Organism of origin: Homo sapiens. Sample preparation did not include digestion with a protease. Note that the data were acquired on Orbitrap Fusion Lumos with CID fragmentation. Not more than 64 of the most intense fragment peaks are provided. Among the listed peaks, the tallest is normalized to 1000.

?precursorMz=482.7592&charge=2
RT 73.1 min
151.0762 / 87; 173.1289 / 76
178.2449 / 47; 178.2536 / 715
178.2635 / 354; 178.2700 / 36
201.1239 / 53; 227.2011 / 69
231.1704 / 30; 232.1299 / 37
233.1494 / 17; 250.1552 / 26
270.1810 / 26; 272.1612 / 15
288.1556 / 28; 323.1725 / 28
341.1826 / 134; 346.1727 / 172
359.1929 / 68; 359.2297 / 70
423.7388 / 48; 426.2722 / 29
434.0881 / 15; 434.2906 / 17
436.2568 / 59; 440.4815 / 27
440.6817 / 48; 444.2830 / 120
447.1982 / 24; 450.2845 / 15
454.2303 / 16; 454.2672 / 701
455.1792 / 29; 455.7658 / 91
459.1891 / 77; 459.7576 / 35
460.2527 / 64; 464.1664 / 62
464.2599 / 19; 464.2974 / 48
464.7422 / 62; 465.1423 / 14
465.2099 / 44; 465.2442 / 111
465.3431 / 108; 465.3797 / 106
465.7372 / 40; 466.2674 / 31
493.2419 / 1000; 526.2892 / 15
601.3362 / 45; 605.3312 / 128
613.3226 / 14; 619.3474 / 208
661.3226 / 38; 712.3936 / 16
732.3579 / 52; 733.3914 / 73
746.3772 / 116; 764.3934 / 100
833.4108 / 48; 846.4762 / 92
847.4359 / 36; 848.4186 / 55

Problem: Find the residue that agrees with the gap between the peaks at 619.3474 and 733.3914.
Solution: The spacing of 114.0440 matches asparagine (N), whose residue mass is 114.0429.

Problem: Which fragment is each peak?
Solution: 232.13 y2, 346.17 y3, 493.24 y4, 764.39 y7, 201.12 b2, 288.16 b3, 359.19 b4, 619.35 b6, 733.39 b7, 847.44 b8, 341.18 b4-H2O, 454.27 b5-H2O, 601.34 b6-H2O, 173.13 a2, 272.16 int LSA

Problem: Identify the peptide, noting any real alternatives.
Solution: SLSAIFNNV, 99%

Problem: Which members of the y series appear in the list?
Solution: y2, y3, y4 and y7.

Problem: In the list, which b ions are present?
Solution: b2, b3, b4, b6, b7 and b8.

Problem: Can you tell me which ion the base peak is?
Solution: The peak at m/z 493.2419 comes from y4, that is, the last 4 residues (FNNV), charge 1+.

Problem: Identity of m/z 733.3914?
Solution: Ion: b7. m/z: 733.3914. Corresponds to the first 7 residues (SLSAIFN), charge 1+.